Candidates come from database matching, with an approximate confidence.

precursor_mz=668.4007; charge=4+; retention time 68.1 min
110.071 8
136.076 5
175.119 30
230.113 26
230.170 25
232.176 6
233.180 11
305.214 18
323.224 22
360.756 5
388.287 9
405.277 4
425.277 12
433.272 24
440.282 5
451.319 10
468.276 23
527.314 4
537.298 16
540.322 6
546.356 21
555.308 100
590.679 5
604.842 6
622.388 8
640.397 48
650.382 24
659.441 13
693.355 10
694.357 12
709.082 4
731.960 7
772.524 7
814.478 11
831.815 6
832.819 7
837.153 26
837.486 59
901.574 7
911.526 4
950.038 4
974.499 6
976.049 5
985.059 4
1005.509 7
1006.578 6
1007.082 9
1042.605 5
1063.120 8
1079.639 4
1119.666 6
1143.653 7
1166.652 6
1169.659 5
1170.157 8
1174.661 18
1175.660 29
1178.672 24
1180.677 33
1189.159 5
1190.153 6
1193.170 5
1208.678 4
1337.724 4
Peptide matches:
1. (tmtpro)-QIILEK(tmtpro)EETEELK(tmtpro)R | 99%
Modified residues: a TMTpro tag on the N-terminus, a TMTpro tag on K6 and a TMTpro tag on K13; Calculated monoisotopic mass: 2669.5785 Da; Mass error: -1.8 ppm; Matched intensity: 26%; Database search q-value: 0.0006; Species: Homo sapiens; Residues the ladder does not order: T9-E10, L12-K13
Ion assignments:
110.071 8 none
136.076 5 none
175.119 30 y1
230.113 26 none
230.170 25 none
232.176 6 none
233.180 11 none
305.214 18 tag ion
323.224 22 none
360.756 5 y3^2
388.287 9 none
405.277 4 a1
425.277 12 y4^2
433.272 24 b1
440.282 5 none
451.319 10 none
468.276 23 none
527.314 4 none
537.298 16 none
540.322 6 y6^2
546.356 21 b2
555.308 100 none
590.679 5 y9^3
604.842 6 y7^2
622.388 8 none
640.397 48 none
650.382 24 none
659.441 13 b3
693.355 10 none
694.357 12 none
709.082 4 y12^3
731.960 7 b7^2
772.524 7 b4
814.478 11 none
831.815 6 none
832.819 7 none
837.153 26 none
837.486 59 none
901.574 7 b5
911.526 4 b10^2
950.038 4 y10^2
974.499 6 none
976.049 5 b11^2
985.059 4 none
1005.509 7 none
1006.578 6 y11^2
1007.082 9 y11^2 13C
1042.605 5 none
1063.120 8 y12^2
1079.639 4 y6
1119.666 6 y13^2
1143.653 7 none
1166.652 6 none
1169.659 5 none
1170.157 8 none
1174.661 18 none
1175.660 29 none
1178.672 24 none
1180.677 33 none
1189.159 5 none
1190.153 6 none
1193.170 5 none
1208.678 4 y7
1337.724 4 y8

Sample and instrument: The sample derives from Homo sapiens. The digesting enzyme was trypsin. Peptides were fragmented with HCD and the spectra were recorded on Orbitrap Exploris 480.